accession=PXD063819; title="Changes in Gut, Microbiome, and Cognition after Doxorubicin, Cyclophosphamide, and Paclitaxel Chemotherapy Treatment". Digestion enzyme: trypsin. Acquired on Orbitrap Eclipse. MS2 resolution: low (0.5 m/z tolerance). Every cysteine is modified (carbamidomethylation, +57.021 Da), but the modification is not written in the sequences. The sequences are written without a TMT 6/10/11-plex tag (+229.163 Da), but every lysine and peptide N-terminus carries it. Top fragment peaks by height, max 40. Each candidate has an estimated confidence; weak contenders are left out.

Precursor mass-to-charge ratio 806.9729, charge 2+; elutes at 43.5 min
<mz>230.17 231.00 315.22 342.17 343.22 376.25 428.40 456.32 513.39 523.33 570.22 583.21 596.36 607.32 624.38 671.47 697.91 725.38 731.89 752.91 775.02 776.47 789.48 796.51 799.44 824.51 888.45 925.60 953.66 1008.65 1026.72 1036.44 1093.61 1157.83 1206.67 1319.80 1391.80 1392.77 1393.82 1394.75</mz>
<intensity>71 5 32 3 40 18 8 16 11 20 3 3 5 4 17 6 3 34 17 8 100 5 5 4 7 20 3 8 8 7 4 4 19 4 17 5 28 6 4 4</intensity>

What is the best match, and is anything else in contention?
ILGM(ox)EVTTFK
Confidence: 0.99

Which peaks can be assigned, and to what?
315.22: a1
343.22: b1
376.25: y1
428.40: a2
456.32: b2
513.39: b3
523.33: y2
607.32: y3-NH3
624.38: y3
725.38: y4
789.48: b5
824.51: y5
888.45: b6
953.66: y6

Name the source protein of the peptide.
Glyoxalase domain-containing protein 5 (Glod5, Q9D8I3), residues 46 to 55.

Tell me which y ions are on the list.
y1, y2, y3, y4, y5 and y6.